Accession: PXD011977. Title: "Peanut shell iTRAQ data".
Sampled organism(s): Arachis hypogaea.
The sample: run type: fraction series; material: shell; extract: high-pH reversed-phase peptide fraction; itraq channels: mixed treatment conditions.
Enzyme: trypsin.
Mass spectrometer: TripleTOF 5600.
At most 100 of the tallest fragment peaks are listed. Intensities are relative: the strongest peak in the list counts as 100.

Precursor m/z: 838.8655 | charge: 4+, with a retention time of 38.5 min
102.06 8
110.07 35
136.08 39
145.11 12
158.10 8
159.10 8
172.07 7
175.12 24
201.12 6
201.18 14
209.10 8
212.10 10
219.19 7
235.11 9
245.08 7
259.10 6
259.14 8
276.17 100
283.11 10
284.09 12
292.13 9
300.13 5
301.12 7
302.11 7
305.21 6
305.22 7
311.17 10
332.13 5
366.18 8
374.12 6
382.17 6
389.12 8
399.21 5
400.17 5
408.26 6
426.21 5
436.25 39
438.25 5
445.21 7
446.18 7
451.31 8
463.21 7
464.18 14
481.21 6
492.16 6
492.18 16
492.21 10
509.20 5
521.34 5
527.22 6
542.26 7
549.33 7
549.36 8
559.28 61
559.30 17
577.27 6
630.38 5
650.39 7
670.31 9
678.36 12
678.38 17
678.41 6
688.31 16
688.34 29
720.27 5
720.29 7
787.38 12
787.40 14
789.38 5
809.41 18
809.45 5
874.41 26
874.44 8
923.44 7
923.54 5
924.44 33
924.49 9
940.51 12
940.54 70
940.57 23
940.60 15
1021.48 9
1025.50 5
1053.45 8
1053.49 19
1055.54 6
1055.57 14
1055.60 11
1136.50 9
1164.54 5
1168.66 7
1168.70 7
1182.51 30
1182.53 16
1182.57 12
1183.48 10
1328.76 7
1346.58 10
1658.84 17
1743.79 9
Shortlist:
#1 (+304.21)-MLEMDEEYQGNVEASGEDFSVEPADTR | confident, 99%
Modifications: an iTRAQ 8-plex tag on the N-terminus
Elemental formula: C133[13C]7H214N35[15N]O55S2
Calculated mass: 3351.4702 Da
Precursor mass error: -11.1 ppm
Intensity explained: 35%
Bond coverage: 14 of 26
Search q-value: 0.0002
Measured neutral mass: 3351.433 Da
Residues whose order the peaks leave open: Y8-V12, E13-D18, V21-E22, P23-D25
Fragment ions: 158.10 -> y1-NH3, 175.12 -> y1, 259.14 -> y2-NH3, 276.17 -> y2, 374.12 -> internal DEE, 408.26 -> a1, 436.25 -> b1, 445.21 -> y4-NH3, 521.34 -> a2, 542.26 -> y5-NH3, 549.33 -> b2, 559.28 -> y5, 650.39 -> a3, 670.31 -> y6-H2O, 678.38 -> b3, 787.40 -> y7, 809.41 -> b4, 874.44 -> y8, 924.44 -> b5, 1021.48 -> y9, 1025.50 -> a6, 1053.49 -> b6, 1164.54 -> b7-H2O, 1182.53 -> b7, 1743.79 -> b12